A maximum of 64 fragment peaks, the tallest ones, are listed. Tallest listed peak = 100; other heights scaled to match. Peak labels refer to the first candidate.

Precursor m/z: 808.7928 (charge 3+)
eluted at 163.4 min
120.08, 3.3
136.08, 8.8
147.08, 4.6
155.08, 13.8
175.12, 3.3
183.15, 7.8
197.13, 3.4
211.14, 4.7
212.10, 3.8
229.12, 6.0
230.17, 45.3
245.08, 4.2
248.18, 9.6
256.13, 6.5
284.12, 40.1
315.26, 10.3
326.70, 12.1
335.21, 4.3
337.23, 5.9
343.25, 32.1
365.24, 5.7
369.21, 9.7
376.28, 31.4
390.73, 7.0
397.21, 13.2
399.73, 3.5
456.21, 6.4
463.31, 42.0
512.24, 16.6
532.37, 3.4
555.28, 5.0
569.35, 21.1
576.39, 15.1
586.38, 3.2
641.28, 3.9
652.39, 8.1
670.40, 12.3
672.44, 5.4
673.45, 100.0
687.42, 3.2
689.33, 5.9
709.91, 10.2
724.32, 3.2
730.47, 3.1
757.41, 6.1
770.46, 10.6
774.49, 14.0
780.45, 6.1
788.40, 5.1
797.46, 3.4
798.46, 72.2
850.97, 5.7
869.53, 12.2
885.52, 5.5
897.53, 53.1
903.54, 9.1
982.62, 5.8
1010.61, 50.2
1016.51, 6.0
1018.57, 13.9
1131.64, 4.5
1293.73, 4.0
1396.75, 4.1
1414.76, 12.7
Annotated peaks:
internal PG	155.08
internal LP-CO	183.15
internal LP	211.14
internal ID	229.12
cleaved tag	230.17
internal DE	245.08
internal PGE	284.12
a1	315.26
y4 2+	337.23
b1	343.25
y1	376.28
internal LPGE	397.21
internal PETQ	456.21
y2	463.31
internal PGEID	512.24
internal PETQV	555.28
b3	569.35
y3	576.39
internal PGEIDE	641.28
b4-H2O	652.39
b4	670.40
y4	673.45
a5	770.46
y5	774.49
b5-H2O	780.45
b5	798.46
a6	869.53
y6-H2O	885.52
b6	897.53
y6	903.54
a7	982.62
b7	1010.61
y7	1018.57
y8	1131.64
b10	1293.73
y11-H2O	1396.75
y11	1414.76
Proposed peptide: [+229.1629]-LPETQVLPGEIDETPLSK[+229.1629], probability 99%
Modified residues: a TMT 6/10/11-plex tag on the N-terminus and a TMT 6/10/11-plex tag on K18; Formula: C103[13C]8H184N22[15N]2O35; Cleavages seen: 14 of 17; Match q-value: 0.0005; Residues the ladder does not order: P2-E3, P8-E10

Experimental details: Species of origin: Homo sapiens. Experimental condition: material: lung tissue; clinical group: never-smoker lung adenocarcinoma without EGFR or ALK alteration; extract: tryptic peptides, high-pH reversed-phase fraction, global proteome; fraction: 10. Proteins were digested with trypsin. Spectra from Q Exactive, fragmentation method HCD.